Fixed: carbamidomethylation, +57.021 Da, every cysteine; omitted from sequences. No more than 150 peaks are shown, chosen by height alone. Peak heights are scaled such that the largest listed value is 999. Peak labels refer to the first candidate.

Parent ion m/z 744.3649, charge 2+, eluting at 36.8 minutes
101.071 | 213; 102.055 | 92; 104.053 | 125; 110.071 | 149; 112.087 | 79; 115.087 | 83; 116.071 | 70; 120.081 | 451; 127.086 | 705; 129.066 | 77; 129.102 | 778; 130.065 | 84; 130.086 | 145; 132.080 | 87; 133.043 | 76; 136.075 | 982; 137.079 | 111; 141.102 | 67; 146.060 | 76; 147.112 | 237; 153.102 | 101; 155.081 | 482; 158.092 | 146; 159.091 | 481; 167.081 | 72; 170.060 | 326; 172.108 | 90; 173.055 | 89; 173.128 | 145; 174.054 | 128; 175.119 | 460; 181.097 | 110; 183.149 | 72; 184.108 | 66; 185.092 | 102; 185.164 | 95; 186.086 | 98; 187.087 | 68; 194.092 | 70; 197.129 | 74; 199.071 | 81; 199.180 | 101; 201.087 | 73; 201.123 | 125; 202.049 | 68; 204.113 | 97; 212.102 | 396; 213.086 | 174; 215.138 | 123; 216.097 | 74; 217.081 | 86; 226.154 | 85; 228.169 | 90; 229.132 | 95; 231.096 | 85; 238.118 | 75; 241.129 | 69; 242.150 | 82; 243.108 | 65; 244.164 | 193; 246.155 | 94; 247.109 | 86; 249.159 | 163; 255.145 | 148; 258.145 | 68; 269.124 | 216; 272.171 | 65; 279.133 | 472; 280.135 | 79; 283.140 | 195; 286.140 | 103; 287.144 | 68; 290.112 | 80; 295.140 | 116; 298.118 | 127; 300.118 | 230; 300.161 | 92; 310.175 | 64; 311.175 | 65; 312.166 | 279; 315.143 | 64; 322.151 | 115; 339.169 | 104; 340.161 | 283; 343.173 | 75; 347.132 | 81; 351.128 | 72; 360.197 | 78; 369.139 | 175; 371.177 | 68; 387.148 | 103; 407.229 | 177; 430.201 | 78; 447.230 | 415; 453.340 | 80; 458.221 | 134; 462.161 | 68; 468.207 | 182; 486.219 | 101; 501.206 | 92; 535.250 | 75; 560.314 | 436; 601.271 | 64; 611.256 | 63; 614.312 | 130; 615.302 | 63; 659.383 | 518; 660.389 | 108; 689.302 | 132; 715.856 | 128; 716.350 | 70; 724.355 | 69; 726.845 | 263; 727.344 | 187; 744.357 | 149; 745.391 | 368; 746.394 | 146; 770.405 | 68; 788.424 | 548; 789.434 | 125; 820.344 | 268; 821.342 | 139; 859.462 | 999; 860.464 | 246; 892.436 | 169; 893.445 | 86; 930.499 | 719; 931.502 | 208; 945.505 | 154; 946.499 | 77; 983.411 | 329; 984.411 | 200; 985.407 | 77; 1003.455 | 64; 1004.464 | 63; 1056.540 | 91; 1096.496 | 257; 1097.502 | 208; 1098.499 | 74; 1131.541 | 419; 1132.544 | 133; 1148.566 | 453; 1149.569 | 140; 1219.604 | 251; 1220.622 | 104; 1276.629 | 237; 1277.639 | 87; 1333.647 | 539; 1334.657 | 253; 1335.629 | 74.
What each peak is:
m/z 175.12: y1
m/z 246.16: y2
m/z 360.20: y3
m/z 447.23: y4
m/z 560.31: y5
m/z 659.38: y6
m/z 788.42: y7
m/z 859.46: y8
m/z 930.50: y9
m/z 1148.57: y10
m/z 1219.60: y11
m/z 1276.63: y12
m/z 1333.65: y13
m/z 715.86: y14^2+
m/z 155.08: b2
m/z 212.10: b3
m/z 269.12: b4
m/z 340.16: b5
m/z 158.09: y1-17
m/z 229.13: y2-17
m/z 343.17: y3-17
m/z 430.20: y4-17
m/z 1131.54: y10-17
m/z 194.09: b3-18
m/z 322.15: b5-18
m/z 611.26: b7-18
m/z 127.09: a2
m/z 184.11: a3
m/z 241.13: a4
m/z 312.17: a5
m/z 101.07: int. GA-28
m/z 129.07: int. GA
m/z 173.13: int. IS-28
m/z 186.09: int. NA
m/z 201.09: int. AE
m/z 201.12: int. IS
m/z 283.14: int. PGGA
m/z 290.11: int. AW(diox)
m/z 347.13: int. GAW(diox)
m/z 501.21: int. PGGAW(diox)
m/z 102.06: Imm-E
m/z 112.09: Imm-R-17
m/z 159.09: Imm-W
m/z 660.39: y6 isotope
m/z 789.43: y7 isotope
m/z 860.46: y8 isotope
m/z 931.50: y9 isotope
m/z 1132.54: y10-17 isotope
m/z 1149.57: y10 isotope
m/z 1277.64: y12 isotope
m/z 1334.66: y13 isotope
Proposed sequence: GPGGAW(diox)AAEVISNAR - 0.90
Modifications: dioxidation on W6 | Calculated monoisotopic mass: 1486.7165 Da | Precursor error: -0.8 ppm | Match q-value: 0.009 | Source protein: Serum amyloid A-2 protein (SAA2, P0DJI9) | Position in protein: 66-80 | Protein's organism: Homo sapiens

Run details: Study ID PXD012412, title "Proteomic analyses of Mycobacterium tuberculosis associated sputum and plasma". Species in the dataset: Mycobacterium tuberculosis and Homo sapiens. Sample details: material: blood plasma; extract: FASP tryptic digest. Enzyme used for proteolysis: trypsin. Fragmentation was carried out by HCD, with Q Exactive as the instrument.